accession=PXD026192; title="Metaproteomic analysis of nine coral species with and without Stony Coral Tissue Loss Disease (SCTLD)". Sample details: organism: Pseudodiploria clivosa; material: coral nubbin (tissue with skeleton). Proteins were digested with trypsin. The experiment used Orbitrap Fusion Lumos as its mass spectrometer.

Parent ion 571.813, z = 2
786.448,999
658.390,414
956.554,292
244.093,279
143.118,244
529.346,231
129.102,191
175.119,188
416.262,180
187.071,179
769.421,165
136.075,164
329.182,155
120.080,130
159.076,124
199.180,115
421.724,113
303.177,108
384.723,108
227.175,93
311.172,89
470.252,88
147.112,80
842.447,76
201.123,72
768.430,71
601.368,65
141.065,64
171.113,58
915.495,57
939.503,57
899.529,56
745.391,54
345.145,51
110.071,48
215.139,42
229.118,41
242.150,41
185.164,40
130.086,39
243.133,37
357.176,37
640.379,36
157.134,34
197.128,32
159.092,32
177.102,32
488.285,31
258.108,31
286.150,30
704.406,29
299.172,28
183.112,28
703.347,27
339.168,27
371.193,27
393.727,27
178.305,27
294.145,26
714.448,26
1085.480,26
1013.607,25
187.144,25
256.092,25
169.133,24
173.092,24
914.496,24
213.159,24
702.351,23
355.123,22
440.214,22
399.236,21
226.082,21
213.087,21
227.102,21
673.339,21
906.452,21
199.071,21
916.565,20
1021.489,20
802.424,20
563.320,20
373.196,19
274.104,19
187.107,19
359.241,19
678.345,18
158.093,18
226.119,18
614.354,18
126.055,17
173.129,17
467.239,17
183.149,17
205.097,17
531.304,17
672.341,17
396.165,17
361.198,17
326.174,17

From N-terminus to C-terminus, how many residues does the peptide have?
10 residues long.

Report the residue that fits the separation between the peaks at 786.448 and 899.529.
Gap of 113.081 observed, consistent with residue mass 113.084 for leucine or isoleucine (L/I).

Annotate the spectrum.
175.119 -> y1, 303.177 -> y2, 416.262 -> y3, 529.346 -> y4, 658.390 -> y5, 786.448 -> y6, 393.727 -> y6^2, 899.529 -> y7, 956.554 -> y8, 187.071 -> b2, 244.093 -> b3, 357.176 -> b4, 158.093 -> y1-NH3, 286.150 -> y2-NH3, 399.236 -> y3-NH3, 640.379 -> y5-H2O, 768.430 -> y6-H2O, 769.421 -> y6-NH3, 384.723 -> y6-H2O^2, 226.082 -> b3-H2O, 339.168 -> b4-H2O, 159.076 -> a2, 329.182 -> a4, 143.118 -> internal-GI-CO, 171.113 -> internal-GI, 199.180 -> internal-LL-CO, 215.139 -> internal-EL-CO, 227.175 -> internal-LL, 242.150 -> internal-IQ, 243.133 -> internal-EL, 258.108 -> internal-QE, 299.172 -> internal-GIQ, 371.193 -> internal-IQE

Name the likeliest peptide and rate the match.
GEGIQELLQR
P(correct): 99%

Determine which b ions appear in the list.
b2, b3 and b4.

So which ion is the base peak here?
m/z 786.448: y6, the last 6 residues (QELLQR), charge 1+.

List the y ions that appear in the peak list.
y1, y2, y3, y4, y5, y6, y7 and y8.